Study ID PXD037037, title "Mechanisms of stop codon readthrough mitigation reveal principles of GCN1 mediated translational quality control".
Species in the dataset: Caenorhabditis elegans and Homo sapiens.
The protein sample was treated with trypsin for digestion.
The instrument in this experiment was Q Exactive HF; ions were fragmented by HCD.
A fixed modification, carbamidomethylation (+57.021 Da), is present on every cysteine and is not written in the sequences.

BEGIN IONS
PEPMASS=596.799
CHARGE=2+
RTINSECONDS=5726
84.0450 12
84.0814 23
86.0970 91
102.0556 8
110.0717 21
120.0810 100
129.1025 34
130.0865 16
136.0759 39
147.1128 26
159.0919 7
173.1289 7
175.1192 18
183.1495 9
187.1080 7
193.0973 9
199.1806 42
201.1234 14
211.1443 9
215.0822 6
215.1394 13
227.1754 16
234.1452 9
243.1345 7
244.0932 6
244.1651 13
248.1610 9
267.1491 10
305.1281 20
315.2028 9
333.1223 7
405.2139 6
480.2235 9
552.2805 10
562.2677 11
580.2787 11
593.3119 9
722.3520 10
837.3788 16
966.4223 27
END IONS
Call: LLEDELSSMR
Reliability: 0.99
Runners-up: none found
Mods: none | Formula: C49H85N13O19S | Theoretical neutral mass: 1191.5805 Da | Matched intensity: 36% | Protein match: UDP-glucuronate decarboxylase (sqv-1, G5EF65) | Location: 87-96 | Organism: Caenorhabditis elegans | Residues the ladder does not order: S7-M9
Peak identities:
immonium E-H2O: 84.0450
immonium L/I: 86.0970
immonium E: 102.0556
y1: 175.1192
a2: 199.1806
b2: 227.1754
y4: 480.2235
y5: 593.3119
y6: 722.3520
y7: 837.3788
y8: 966.4223